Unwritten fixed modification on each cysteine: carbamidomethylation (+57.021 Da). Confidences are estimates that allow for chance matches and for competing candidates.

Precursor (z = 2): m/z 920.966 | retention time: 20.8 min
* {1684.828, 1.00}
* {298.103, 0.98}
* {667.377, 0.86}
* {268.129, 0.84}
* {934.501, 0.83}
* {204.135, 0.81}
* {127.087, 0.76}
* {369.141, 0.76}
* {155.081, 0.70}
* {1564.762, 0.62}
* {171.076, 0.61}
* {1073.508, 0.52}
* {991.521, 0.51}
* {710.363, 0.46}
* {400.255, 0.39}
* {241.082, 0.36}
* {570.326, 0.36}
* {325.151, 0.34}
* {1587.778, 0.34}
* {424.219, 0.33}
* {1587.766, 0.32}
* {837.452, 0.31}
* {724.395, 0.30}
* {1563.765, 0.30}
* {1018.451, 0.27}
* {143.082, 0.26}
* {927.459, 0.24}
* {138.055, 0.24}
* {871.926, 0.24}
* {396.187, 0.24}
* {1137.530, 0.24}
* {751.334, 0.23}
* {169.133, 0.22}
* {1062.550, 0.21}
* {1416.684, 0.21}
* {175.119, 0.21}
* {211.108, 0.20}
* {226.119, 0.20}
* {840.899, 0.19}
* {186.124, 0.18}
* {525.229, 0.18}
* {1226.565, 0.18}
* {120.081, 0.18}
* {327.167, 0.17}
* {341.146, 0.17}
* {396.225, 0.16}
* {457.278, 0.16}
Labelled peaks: {"y_2 +GK": 204.135, "y_4 +PV": 400.255, "y_5 +G": 457.278, "y_6 +P[Oxidation]": 570.326, "y_7 +P": 667.377, "y_8 +G": 724.395, "y_9 +P[Oxidation]": 837.452, "y_10 +P": 934.501, "y_11 +G": 991.521, "y_12 +A": 1062.550, "y_18": 1587.778, "y_19 +P": 1684.828, "b_5": 424.219, "y_2-H2O": 186.124, "a_5": 396.225, "int(AGP)": 226.119, "int(GPP[Oxidation])": 268.129, "int(GPP[Oxidation]G)": 325.151}
Suggested sequence: VGPP[Oxidation]GPSGNAGPP[Oxidation]GPP[Oxidation]GPVGK (leaning)
Observed mass: 1839.917 Da

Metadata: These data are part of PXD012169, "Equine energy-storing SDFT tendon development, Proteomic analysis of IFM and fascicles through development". Organism: Equus caballus. Digestion: trypsin. Instrument = Q Exactive.